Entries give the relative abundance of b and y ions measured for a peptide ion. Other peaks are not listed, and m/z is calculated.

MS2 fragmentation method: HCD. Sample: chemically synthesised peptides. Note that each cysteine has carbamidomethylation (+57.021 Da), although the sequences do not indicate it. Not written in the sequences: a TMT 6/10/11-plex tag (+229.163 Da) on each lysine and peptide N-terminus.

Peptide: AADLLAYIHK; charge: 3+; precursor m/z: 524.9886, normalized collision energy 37
```text
(257.171,66) <y(2)++>
(301.207,2) <b(1)>
(313.713,12) <y(3)++>
(372.244,2) <b(2)>
(376.276,62) <y(1)>
(395.245,5) <y(4)++>
(430.763,3) <y(5)++>
(487.271,42) <b(3)>
(513.335,100) <y(2)>
(599.345,4) <b(9)++>
(600.355,71) <b(4)>
(601.361,19) <y(8)++>
(626.419,26) <y(3)>
(713.440,49) <b(5)>
(784.477,81) <b(6)>
(789.482,12) <y(4)>
(860.519,9) <y(5)>
(947.540,26) <b(7)>
(973.603,1) <y(6)>
(1060.624,4) <b(8)>
```

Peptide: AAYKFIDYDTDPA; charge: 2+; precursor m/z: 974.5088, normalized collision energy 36
```text
(187.108,75) <y(2)>
(301.207,25) <b(1)>
(302.135,8) <y(3)>
(372.244,19) <b(2)>
(535.308,13) <b(3)>
(576.863,20) <b(6)++>
(634.376,100) <b(7)++>
(715.908,7) <b(8)++>
(773.421,44) <b(9)++>
(823.945,7) <b(10)++>
(881.459,42) <b(11)++>
(892.566,11) <b(4)>
(1039.634,7) <b(5)>
(1152.718,3) <b(6)>
(1267.745,7) <b(7)>
(1545.835,2) <b(9)>
(1761.910,1) <b(11)>
```

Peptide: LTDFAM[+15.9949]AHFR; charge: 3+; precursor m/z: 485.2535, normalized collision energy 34
```text
(175.119,12) <y(1)>
(230.127,12) <y(3)++>
(265.645,5) <y(4)++>
(322.187,20) <y(2)>
(339.163,5) <y(5)++>
(343.254,7) <b(1)>
(374.682,4) <y(6)++>
(444.302,5) <b(2)>
(448.216,3) <y(7)++>
(459.246,28) <y(3)>
(530.283,36) <y(4)>
(559.329,100) <b(3)>
(677.319,10) <y(5)>
(706.397,46) <b(4)>
(748.356,3) <y(6)>
(777.434,27) <b(5)>
(924.470,2) <b(6)>
```

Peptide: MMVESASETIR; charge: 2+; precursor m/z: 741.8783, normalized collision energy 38
```text
(175.119,100) <y(1)>
(288.203,18) <y(2)>
(361.211,93) <b(1)>
(389.251,48) <y(3)>
(492.251,78) <b(2)>
(518.293,6) <y(4)>
(591.320,44) <b(3)>
(605.325,9) <y(5)>
(676.362,11) <y(6)>
(720.362,65) <b(4)>
(763.394,49) <y(7)>
(807.394,38) <b(5)>
(878.431,32) <b(6)>
(892.437,29) <y(8)>
(965.463,24) <b(7)>
(991.505,30) <y(9)>
(1094.506,24) <b(8)>
(1122.546,52) <y(10)>
(1195.554,15) <b(9)>
```

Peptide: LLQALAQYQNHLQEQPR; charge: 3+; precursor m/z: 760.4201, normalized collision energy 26
```text
(175.119,6) <y(1)>
(272.172,24) <y(2)>
(343.254,12) <b(1)>
(400.230,24) <y(3)>
(454.241,22) <y(7)++>
(456.338,4) <b(2)>
(511.262,18) <y(8)++>
(529.273,14) <y(4)>
(575.292,8) <y(9)++>
(584.397,8) <b(3)>
(655.434,27) <b(4)>
(656.823,25) <y(10)++>
(657.331,49) <y(5)>
(720.853,8) <y(11)++>
(755.422,100) <b(11)++>
(756.371,12) <y(12)++>
(768.518,25) <b(5)>
(770.416,33) <y(6)>
(811.964,29) <b(12)++>
(839.555,27) <b(6)>
(848.432,2) <y(14)++>
(875.994,18) <b(13)++>
(907.474,20) <y(7)>
(912.461,4) <y(15)++>
(940.515,35) <b(14)++>
(967.614,33) <b(7)>
(969.003,10) <y(16)++>
(1004.544,33) <b(15)++>
(1021.517,29) <y(8)>
(1053.071,4) <b(16)++>
(1130.677,10) <b(8)>
(1149.576,18) <y(9)>
(1258.736,8) <b(9)>
(1312.639,12) <y(10)>
(1372.779,8) <b(10)>
(1440.698,4) <y(11)>
(1511.735,2) <y(12)>
```